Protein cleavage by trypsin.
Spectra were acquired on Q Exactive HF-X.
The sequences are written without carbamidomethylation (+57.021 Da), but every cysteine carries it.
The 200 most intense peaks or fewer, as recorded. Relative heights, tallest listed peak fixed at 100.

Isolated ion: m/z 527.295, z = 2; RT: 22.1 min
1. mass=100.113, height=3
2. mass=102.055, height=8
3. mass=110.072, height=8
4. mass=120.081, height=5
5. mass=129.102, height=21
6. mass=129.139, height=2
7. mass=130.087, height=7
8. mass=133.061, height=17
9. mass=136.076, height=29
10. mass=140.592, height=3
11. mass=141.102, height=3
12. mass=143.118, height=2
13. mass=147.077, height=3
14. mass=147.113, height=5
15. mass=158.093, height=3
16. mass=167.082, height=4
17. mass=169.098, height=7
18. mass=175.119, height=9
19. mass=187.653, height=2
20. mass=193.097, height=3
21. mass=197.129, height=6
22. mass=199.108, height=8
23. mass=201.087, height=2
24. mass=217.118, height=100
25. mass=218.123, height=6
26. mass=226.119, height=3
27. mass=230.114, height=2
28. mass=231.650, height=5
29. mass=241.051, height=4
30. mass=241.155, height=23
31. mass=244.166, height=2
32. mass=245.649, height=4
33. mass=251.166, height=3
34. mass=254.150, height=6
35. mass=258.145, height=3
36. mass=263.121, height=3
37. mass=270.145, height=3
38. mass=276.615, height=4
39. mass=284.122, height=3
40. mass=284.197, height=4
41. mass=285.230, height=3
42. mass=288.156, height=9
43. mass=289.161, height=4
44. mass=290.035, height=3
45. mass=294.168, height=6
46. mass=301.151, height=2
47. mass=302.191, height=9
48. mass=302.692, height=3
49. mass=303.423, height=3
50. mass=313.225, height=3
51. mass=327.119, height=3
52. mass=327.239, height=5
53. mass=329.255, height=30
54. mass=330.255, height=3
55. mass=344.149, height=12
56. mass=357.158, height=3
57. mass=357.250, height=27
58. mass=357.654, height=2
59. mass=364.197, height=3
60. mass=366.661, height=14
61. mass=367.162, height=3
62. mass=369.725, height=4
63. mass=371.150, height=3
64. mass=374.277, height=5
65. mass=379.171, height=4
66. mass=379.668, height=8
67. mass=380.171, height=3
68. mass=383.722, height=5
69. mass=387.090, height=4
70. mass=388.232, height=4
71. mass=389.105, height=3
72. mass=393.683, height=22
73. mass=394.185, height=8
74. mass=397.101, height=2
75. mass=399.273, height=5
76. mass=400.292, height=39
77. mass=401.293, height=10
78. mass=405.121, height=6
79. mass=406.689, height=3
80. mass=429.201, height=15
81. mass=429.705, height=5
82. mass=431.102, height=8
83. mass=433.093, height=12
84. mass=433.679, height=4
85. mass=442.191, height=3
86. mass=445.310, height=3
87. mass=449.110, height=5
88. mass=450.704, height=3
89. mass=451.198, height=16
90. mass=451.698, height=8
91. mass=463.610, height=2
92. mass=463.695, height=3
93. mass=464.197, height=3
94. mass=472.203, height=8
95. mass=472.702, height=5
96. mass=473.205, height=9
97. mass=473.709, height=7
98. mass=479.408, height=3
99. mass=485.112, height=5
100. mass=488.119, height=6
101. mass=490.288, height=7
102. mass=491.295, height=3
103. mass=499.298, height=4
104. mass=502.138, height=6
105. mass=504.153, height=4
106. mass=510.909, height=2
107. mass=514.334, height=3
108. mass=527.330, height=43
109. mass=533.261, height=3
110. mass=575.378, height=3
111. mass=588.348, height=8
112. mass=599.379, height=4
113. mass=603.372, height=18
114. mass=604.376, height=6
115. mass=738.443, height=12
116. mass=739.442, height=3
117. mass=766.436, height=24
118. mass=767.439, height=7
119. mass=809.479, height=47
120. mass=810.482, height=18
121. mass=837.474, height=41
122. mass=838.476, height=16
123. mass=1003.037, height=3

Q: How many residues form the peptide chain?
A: It contains 9 residues.

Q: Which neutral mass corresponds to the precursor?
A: That works out to 1052.575 Da: (m/z − 1.00728) × 2.

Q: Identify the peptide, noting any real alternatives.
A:
1. RHPVLYAPT - 95%

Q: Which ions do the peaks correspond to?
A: 217.12 is y2, 809.48 is a7, 837.47 is b7, 136.08 is imm. Y, 766.44 is b6, 603.37 is b5, 810.48 is a7 iso1, 838.48 is b7 iso1, 738.44 is a6, 302.19 is b5++, 288.16 is y3, 110.07 is imm. H, 199.11 is y2-H2O, 102.06 is y1-H2O, 767.44 is b6 iso1, 490.29 is b4, 218.12 is y2 iso1, 604.38 is b5 iso1, 294.17 is b2, 383.72 is b6++, 245.65 is b4++, 289.16 is y3 iso1, 739.44 is a6 iso1, 575.38 is a5, 270.15 is y3-H2O, 302.69 is b5++ iso1, 491.30 is b4 iso1

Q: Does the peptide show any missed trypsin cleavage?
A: 1, namely after R1.

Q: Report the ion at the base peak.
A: The m/z 217.118 peak is y2, meaning the last 2 residues (PT), charge 1+.

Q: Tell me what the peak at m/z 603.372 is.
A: Identity of m/z 603.372: b5 - the first 5 residues (RHPVL), charge 1+.

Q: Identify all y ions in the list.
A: y2 and y3.